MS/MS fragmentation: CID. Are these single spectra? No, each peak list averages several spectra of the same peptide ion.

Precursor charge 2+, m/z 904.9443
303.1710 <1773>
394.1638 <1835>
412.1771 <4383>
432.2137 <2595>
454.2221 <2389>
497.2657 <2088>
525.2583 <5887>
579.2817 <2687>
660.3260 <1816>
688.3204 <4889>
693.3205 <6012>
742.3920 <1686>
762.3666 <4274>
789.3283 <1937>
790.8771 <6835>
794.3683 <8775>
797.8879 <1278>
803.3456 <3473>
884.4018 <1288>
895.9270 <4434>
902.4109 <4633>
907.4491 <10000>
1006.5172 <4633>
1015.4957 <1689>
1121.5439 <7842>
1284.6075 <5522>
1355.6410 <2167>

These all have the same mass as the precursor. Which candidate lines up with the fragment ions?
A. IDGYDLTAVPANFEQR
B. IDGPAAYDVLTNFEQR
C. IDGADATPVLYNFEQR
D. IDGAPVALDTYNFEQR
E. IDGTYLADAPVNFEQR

Choice B (IDGPAAYDVLTNFEQR). b and y ions matched in the spectrum: 6 for A, 18 for B, 6 for C, 8 for D and 6 for E.

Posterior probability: 0.99
Annotated peaks: 303.1710 (y2); 432.2137 (y3); 454.2221 (b5); 497.2657 (a6); 525.2583 (b6); 579.2817 (y4); 660.3260 (a7); 688.3204 (b7); 693.3205 (y5); 762.3666 (y13++); 790.8771 (y14++); 794.3683 (y6); 803.3456 (b8); 884.4018 (b9-H2O); 895.9270 (p-H2O++); 902.4109 (b9); 907.4491 (y7); 1006.5172 (y8); 1015.4957 (b10); 1121.5439 (y9); 1284.6075 (y10); 1355.6410 (y11)